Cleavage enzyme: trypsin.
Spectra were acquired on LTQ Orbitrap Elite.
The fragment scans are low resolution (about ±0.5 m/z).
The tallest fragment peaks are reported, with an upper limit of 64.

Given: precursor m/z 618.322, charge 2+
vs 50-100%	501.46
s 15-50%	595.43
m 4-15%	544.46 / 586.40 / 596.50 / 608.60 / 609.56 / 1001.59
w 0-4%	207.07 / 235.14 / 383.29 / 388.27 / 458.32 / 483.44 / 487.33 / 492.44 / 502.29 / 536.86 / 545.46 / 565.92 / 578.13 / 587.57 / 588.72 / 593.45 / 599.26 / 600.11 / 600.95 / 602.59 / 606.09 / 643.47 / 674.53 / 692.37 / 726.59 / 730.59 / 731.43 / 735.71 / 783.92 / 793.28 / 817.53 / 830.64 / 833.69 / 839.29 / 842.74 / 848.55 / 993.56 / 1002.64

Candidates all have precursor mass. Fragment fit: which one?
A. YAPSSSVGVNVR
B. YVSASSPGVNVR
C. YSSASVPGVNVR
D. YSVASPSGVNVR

Select A (YAPSSSVGVNVR). Matches among the b and y ions: 13 for A, 7 for B, 7 for C and 6 for D.

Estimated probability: 0.99
Peak annotations:
y3+ 388.27
y10-H2O++ 492.44
y10++ 501.46
y5+ 544.46
y5+ isotope 545.46
b6+ 593.45
b7+ 692.37
b9+ 848.55
y10+ 1001.59
y10+ isotope 1002.64